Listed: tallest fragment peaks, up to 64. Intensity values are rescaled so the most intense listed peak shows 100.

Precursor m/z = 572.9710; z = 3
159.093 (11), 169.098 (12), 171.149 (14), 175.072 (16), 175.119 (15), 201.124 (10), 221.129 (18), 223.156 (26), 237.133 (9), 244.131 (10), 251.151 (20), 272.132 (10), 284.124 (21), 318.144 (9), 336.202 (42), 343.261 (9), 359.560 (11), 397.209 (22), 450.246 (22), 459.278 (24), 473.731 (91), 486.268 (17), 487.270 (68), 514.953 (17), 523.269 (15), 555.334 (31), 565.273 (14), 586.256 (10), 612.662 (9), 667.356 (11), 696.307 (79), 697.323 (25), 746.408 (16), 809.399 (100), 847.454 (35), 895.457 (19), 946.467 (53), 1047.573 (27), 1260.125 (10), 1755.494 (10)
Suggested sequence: VETSRVVHIMDFQR (prob. 90%)
Modifications: none
Calculated monoisotopic mass: 1715.8777 Da
Error: +7.8 ppm
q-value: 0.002
Stretches of unproven order: V1-V6, F12-Q13
Marked peaks: y6 = 809.40 | y7++ = 473.73 | y5 = 696.31 | y7 = 946.47 | internal VVH = 336.20 | internal HI-CO = 223.16 | y3 = 450.25 | internal HI = 251.15 | y1 = 175.12 | y8++ = 523.27 | y4 = 565.27 | a2 = 201.12 | internal VH = 237.13

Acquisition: The sample was taken from Mus musculus. Enzymatic digestion was performed using trypsin. Data were collected with HCD fragmentation on Orbitrap Exploris 480.